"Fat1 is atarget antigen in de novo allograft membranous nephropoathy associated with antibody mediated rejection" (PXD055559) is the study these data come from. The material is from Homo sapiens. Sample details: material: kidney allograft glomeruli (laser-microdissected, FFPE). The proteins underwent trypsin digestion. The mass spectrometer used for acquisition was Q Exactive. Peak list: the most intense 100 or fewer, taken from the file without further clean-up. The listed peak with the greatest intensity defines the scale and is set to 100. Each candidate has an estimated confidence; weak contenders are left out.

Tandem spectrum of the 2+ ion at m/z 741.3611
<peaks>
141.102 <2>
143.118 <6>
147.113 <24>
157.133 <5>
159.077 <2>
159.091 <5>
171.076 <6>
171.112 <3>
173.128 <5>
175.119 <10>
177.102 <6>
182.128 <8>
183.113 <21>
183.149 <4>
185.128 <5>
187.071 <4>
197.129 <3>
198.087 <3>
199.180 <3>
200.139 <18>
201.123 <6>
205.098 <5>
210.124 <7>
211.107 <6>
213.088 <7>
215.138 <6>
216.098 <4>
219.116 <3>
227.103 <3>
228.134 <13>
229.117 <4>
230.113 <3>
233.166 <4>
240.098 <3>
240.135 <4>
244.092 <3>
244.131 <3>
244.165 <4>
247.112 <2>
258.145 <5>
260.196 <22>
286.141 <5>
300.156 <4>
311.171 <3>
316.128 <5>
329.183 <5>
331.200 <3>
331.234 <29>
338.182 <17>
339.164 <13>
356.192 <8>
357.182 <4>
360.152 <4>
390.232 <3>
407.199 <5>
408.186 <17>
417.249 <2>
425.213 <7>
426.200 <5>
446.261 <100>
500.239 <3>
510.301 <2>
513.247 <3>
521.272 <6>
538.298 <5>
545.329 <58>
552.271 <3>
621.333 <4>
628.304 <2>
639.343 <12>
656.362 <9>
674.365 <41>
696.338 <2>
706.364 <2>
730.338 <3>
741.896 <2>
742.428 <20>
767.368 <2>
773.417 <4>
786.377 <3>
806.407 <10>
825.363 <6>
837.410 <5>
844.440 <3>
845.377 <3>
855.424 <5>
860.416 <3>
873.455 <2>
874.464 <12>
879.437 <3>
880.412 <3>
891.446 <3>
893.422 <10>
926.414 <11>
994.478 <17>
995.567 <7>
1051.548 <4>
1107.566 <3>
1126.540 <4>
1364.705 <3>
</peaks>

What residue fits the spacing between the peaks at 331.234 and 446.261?
The residue matching the gap of 115.027 is aspartate (D), residue mass 115.027.

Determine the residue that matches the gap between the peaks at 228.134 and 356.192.
The distance between the peaks is 128.058, which fits the residue mass of glutamine (Q), 128.059.

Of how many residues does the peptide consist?
Number of residues: 13.

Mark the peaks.
147.11: y1 +K, 260.20: y2 +L, 331.23: y3 +A, 446.26: y4 +D, 545.33: y5 +V, 674.37: y6 +E, 825.36: y7 +C(triox), 926.41: y8 +T, 228.13: b2 +QV, 356.19: b3 +Q, 656.36: y6-H2O, 210.12: b2-H2O, 211.11: b2-NH3, 338.18: b3-H2O, 339.16: b3-NH3, 425.21: b4-H2O, 426.20: b4-NH3, 538.30: b5-H2O, 639.34: b6-H2O, 200.14: a2, 157.13: int(AL-CO), 159.08: int(DA-CO), 173.13: int(SL-CO), 183.11: int(SL-H2O), 185.13: int(AL), 187.07: int(DA), 197.13: int(LT-H2O), 198.09: int(QS-H2O), 201.12: int(SL), 215.14: int(LT), 216.10: int(QS), 229.12: int(EV), 286.14: int(VDA), 300.16: int(DAL), 311.17: int(QSL-H2O), 329.18: int(QSL)

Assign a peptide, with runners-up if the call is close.
- QVQSLTC(triox)EVDALK [probable, 90%]

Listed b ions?
b2 and b3.

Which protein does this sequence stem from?
Vimentin (VIM, P08670), residues 322 to 334.

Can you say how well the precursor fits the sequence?
Taking 741.3612 as the calculated m/z, the error equals -0.2 ppm.

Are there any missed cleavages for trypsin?
No, none.